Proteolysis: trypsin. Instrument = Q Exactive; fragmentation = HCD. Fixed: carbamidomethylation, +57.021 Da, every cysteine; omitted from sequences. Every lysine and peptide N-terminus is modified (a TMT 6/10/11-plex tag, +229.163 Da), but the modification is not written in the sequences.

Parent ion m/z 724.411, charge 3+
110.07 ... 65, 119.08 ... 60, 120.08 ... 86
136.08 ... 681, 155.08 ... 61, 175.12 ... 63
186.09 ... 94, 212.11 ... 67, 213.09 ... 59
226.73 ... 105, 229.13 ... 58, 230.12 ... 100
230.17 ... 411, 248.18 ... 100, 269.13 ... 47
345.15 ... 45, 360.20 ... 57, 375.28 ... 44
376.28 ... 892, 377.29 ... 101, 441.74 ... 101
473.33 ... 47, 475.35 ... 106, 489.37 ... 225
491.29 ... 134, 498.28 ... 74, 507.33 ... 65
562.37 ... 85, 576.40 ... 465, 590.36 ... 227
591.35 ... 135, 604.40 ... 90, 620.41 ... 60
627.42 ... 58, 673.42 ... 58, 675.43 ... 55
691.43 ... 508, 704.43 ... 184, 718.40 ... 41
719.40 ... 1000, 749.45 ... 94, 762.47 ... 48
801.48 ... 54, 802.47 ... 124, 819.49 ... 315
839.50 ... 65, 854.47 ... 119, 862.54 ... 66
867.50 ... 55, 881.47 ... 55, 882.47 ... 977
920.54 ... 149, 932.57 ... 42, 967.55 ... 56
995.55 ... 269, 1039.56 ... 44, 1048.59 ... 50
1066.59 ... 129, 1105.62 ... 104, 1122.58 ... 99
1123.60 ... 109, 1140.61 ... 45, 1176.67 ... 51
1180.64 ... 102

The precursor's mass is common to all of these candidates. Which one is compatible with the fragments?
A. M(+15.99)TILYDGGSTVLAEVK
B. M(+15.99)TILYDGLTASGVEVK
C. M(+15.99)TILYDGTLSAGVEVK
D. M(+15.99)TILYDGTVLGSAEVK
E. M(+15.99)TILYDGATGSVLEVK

Candidate D: M(+15.99)TILYDGTVLGSAEVK.

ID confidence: very strong, 99%
Peak annotations: {"Y immonium": 136.08, "whole tag": 230.17, "internal-GSAE": 345.15, "y1": 376.28, "y1 13C": 377.29, "y2": 475.35, "y8-18^2": 507.33, "b3": 591.35, "y3": 604.40, "y4": 675.43, "b4": 704.43, "prec-18^3": 718.40, "y5": 762.47, "y6-18": 801.48, "y6-17": 802.47, "y6": 819.49, "a5": 839.50, "b5": 867.50, "y7": 932.57, "b7": 1039.56, "b8-18": 1122.58, "b8": 1140.61}
Likely interfering peptide: FNVEYIAGGATQNSIK (3+), giving y2 489.37, b2 491.29, y3 576.40, b3 590.36, b4 719.40, b5 882.47, b6 995.55, b7 1066.59, b8 1123.60, b9 1180.64